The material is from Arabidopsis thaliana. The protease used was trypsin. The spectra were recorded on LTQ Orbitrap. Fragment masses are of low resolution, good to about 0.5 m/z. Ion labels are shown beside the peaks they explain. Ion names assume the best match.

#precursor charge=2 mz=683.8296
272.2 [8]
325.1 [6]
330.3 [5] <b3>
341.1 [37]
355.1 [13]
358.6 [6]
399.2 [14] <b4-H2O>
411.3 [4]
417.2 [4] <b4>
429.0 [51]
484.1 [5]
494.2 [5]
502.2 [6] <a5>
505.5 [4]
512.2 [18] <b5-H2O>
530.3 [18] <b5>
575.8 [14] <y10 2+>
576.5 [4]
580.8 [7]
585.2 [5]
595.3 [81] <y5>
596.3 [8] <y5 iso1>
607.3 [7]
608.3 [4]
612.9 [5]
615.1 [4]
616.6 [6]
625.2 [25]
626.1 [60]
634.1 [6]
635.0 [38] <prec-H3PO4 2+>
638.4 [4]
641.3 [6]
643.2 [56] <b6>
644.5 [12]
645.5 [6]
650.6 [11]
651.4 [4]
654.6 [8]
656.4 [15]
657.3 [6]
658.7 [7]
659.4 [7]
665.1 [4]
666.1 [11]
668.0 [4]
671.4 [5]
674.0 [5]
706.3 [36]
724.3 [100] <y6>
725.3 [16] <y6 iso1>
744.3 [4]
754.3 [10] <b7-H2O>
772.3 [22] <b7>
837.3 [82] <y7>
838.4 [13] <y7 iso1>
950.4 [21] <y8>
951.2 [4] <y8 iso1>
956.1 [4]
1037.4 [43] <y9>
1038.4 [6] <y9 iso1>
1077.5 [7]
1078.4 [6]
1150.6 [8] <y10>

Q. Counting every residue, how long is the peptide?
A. 12 residues long.

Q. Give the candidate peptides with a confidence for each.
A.
  TDISLLEPSS(ph)PK - 0.95

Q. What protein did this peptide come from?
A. At2g36220/F2H17.17 (At2g36220, Q9SJN3), residues 140 to 151; number of other genes with the same peptide: 2.